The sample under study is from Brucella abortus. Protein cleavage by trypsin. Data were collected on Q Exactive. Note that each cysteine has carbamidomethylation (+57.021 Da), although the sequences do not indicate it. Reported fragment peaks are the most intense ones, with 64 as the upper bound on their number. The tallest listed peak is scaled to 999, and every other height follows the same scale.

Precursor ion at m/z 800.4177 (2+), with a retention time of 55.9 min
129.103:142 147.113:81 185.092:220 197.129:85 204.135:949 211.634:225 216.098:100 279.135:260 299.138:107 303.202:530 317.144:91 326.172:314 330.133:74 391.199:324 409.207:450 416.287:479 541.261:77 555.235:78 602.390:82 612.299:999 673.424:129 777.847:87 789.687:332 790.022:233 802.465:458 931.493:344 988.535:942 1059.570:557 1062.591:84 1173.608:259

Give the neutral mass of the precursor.
1598.821 Da = 2 × (m/z − 1.00728).

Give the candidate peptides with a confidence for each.
[-17.0265]-QITTNAGEEASVIVGK (99%)

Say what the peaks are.
| m/z | ion |
|---|---|
| 129.103 | y1-H2O |
| 147.113 | y1 |
| 197.129 | a2 |
| 204.135 | y2 |
| 216.098 | int(TN) |
| 299.138 | int(TTN-H2O) |
| 303.202 | y3 |
| 317.144 | int(TTN) |
| 326.172 | b3 |
| 409.207 | b4-H2O |
| 416.287 | y4 |
| 541.261 | b5 |
| 602.390 | y6 |
| 612.299 | b6 |
| 673.424 | y7 |
| 802.465 | y8 |
| 988.535 | y10 |
| 1059.570 | y11 |
| 1173.608 | y12 |